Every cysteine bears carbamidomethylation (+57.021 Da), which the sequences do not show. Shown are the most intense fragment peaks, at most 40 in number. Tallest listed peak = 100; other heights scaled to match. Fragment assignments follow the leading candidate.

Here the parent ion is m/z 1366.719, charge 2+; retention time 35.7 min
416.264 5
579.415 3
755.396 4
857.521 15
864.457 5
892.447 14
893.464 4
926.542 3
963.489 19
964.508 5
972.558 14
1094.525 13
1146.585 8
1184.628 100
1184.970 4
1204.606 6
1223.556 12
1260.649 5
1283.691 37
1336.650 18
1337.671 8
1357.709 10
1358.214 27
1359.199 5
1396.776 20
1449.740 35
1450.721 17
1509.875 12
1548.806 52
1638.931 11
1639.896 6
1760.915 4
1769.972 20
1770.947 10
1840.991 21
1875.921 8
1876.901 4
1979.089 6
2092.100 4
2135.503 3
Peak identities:
y4+	416.264
b7+	755.396
y8+	857.521
a8+	864.457
b8+	892.447
b9+	963.489
y9+	972.558
b10+	1094.525
y21++	1146.585
y11+	1184.628
b11+	1223.556
y23++	1260.649
y12+	1283.691
b12+	1336.650
parent-H2O++	1357.709
parent-NH3++	1358.214
y13+	1396.776
b13+	1449.740
y14+	1509.875
b14+	1548.806
y15+	1638.931
b16+	1760.915
y16+	1769.972
y17+	1840.991
b17+	1875.921
y19+	2092.100
Proposed peptide: VIIDEANHAMELIVPDDQLSLAIGR
ID confidence: 99%
Modified residues: none
Formula: C119H198N32O39S
Monoisotopic mass: 2731.4215 Da
Share of listed intensity explained: 86%
Bonds covered: 14 of 24
Stretches of unproven order: V1-I2, I3-D4, E5-A6, P15-D16, Q18-L21, A22-R25

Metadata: Sample from Myxococcus xanthus. Experimental condition: material: cells; treatment: biotin 100 µM and cephalexin 35 µg/ml; time: 4 h; medium: 1% CTT liquid medium; extract: streptavidin enrichment of biotinylated proteins, on-bead tryptic digest. The peptides result from digestion with trypsin. Tandem mass spectra were obtained on Orbitrap Exploris 480 by means of HCD fragmentation.